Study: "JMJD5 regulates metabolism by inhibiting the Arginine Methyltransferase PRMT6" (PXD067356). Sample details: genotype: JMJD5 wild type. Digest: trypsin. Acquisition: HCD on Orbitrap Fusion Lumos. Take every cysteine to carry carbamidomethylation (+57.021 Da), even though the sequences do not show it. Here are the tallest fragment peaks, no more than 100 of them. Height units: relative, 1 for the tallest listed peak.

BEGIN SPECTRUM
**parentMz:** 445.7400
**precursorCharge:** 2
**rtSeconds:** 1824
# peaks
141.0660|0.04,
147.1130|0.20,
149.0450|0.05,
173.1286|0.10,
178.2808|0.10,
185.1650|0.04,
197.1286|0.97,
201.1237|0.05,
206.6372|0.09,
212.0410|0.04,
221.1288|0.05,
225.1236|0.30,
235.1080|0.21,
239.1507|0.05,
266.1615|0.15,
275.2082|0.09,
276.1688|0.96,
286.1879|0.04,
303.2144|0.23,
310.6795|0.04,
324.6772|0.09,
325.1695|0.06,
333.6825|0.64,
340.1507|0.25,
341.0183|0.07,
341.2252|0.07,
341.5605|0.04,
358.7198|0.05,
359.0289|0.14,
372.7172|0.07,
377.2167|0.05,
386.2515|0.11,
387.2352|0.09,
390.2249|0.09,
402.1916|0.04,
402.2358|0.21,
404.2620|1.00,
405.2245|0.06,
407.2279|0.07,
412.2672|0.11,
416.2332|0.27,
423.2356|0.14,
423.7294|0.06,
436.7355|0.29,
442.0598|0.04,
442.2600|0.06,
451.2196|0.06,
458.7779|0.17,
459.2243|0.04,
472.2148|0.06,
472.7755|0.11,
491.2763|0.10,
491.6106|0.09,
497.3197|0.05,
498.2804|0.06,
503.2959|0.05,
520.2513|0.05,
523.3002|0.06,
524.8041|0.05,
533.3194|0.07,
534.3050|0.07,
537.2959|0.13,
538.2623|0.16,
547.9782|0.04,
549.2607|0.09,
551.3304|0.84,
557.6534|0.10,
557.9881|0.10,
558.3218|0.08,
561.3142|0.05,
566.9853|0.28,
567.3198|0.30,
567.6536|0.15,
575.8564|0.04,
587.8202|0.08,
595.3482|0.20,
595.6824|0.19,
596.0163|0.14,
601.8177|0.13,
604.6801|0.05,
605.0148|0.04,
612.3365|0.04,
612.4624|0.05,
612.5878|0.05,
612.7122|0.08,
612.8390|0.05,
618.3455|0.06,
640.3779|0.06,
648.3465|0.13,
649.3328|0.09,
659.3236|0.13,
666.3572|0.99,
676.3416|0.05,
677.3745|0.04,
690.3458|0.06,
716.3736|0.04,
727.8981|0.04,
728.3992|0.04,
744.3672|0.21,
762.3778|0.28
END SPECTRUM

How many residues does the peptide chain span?
7 residues long.

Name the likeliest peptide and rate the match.
(-17.03)-QLDFTRK
Chance of being right: 0.99
Not ruled out: none

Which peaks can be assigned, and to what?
{"147.1130": "y1", "197.1286": "a2", "225.1236": "b2", "276.1688": "y4++", "286.1879": "y2-NH3", "303.2144": "y2", "324.6772": "y5-H2O++", "325.1695": "y5-NH3++", "333.6825": "y5++", "340.1507": "b3", "386.2515": "y3-H2O", "387.2352": "y3-NH3", "390.2249": "y6++", "404.2620": "y3", "405.2245": "int(FTR)", "436.7355": "p-H2O++", "520.2513": "int(DFTR)", "533.3194": "y4-H2O", "534.3050": "y4-NH3", "551.3304": "y4", "648.3465": "y5-H2O", "649.3328": "y5-NH3", "666.3572": "y5", "716.3736": "a6", "744.3672": "b6"}

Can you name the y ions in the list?
y1, y2, y3, y4, y5 and y6.

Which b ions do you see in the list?
b2, b3 and b6.

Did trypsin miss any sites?
Yes; the enzyme missed 1, after R6.

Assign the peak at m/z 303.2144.
The peak at m/z 303.2144 is the ion y2, which here means the last 2 residues (RK), charge 1+.